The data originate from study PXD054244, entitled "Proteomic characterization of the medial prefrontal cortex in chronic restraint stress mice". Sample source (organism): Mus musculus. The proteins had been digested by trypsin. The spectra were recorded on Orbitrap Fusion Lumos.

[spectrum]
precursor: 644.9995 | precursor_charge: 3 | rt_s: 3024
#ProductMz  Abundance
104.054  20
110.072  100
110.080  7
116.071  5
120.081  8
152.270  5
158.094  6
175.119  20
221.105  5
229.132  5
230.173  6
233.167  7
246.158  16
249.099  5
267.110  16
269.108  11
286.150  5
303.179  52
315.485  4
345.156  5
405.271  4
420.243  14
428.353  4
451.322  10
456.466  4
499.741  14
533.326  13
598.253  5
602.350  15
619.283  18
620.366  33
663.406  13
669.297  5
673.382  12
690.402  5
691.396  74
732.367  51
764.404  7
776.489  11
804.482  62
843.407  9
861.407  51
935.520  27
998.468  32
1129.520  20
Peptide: (+304.21)-DLSALMHELSNDGAR
Estimated confidence: firm, 99%
Other candidates: n/a
Modifications: a TMTpro tag on the N-terminus
Molecular formula: C74[13C]7H134N22[15N]2O28S
Monoisotopic mass: 1931.9696 Da
Explained intensity: 88%
From protein: BTB/POZ domain-containing protein 10 (Btbd10, Q80X66)
Position in protein: 268-282
Species: Mus musculus
Labelled peaks: 104.054 (M immonium), 110.072 (H immonium), 158.094 (y1-NH3), 175.119 (y1), 229.132 (y2-NH3), 246.158 (y2), 249.099 (internal-HE-H2O), 267.110 (internal-HE), 269.108 (internal-MH), 286.150 (y3-NH3), 303.179 (y3), 420.243 (b1), 499.741 (y9(2+)), 533.326 (b2), 602.350 (b3-H2O), 619.283 (y6), 620.366 (b3), 663.406 (a4), 673.382 (b4-H2O), 691.396 (b4), 732.367 (y7), 776.489 (a5), 804.482 (b5), 843.407 (y8-H2O), 861.407 (y8), 935.520 (b6), 998.468 (y9), 1129.520 (y10)